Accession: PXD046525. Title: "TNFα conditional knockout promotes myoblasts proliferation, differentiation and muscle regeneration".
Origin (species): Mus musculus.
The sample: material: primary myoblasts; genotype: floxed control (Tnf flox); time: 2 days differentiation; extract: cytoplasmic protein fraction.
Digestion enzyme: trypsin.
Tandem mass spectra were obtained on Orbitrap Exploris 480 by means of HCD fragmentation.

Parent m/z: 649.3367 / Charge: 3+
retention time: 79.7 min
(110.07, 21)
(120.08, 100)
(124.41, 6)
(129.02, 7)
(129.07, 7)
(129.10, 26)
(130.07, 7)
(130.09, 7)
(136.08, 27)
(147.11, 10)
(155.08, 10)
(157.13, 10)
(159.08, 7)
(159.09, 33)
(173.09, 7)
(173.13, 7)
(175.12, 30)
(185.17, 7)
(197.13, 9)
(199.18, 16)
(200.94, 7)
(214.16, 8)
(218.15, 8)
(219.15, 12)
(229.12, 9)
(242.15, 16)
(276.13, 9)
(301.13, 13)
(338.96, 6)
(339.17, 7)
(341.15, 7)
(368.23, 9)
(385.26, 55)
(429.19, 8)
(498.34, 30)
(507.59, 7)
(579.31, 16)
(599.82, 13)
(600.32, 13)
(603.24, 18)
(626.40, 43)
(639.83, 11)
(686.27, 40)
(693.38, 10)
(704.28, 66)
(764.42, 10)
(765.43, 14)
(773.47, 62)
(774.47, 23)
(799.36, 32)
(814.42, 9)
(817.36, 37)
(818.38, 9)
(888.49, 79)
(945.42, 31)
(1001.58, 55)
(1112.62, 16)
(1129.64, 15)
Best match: YHQCATIQLDFQLPIR (confidence 0.99)
Precursor mass error: +0.1 ppm | Share of listed intensity explained: 64% | Backbone bonds with an ion: 11 of 15 | Observed mass: 1944.988 Da | Order not shown by the fragments: Y1-H2, C4-A5, D10-F11, P14-I15
Fragment annotation:
(110.07, 21) <imm. H>
(120.08, 100) <imm. F>
(124.41, 6) <?>
(129.02, 7) <?>
(129.07, 7) <?>
(129.10, 26) <?>
(130.07, 7) <?>
(130.09, 7) <?>
(136.08, 27) <imm. Y>
(147.11, 10) <?>
(155.08, 10) <int(AT-H2O)>
(157.13, 10) <?>
(159.08, 7) <?>
(159.09, 33) <?>
(173.09, 7) <int(AT)>
(173.13, 7) <?>
(175.12, 30) <y1+>
(185.17, 7) <?>
(197.13, 9) <?>
(199.18, 16) <?>
(200.94, 7) <?>
(214.16, 8) <?>
(218.15, 8) <?>
(219.15, 12) <?>
(229.12, 9) <int(LD)>
(242.15, 16) <int(IQ)>
(276.13, 9) <int(FQ)>
(301.13, 13) <b2+>
(338.96, 6) <?>
(339.17, 7) <?>
(341.15, 7) <?>
(368.23, 9) <y3-NH3+>
(385.26, 55) <y3+>
(429.19, 8) <b3+>
(498.34, 30) <y4+>
(507.59, 7) <?>
(579.31, 16) <?>
(599.82, 13) <?>
(600.32, 13) <?>
(603.24, 18) <b5+>
(626.40, 43) <y5+>
(639.83, 11) <?>
(686.27, 40) <b6-H2O+>
(693.38, 10) <?>
(704.28, 66) <b6+>
(764.42, 10) <?>
(765.43, 14) <?>
(773.47, 62) <?>
(774.47, 23) <?>
(799.36, 32) <b7-H2O+>
(814.42, 9) <?>
(817.36, 37) <b7+>
(818.38, 9) <?>
(888.49, 79) <y7+>
(945.42, 31) <b8+>
(1001.58, 55) <y8+>
(1112.62, 16) <?>
(1129.64, 15) <y9+>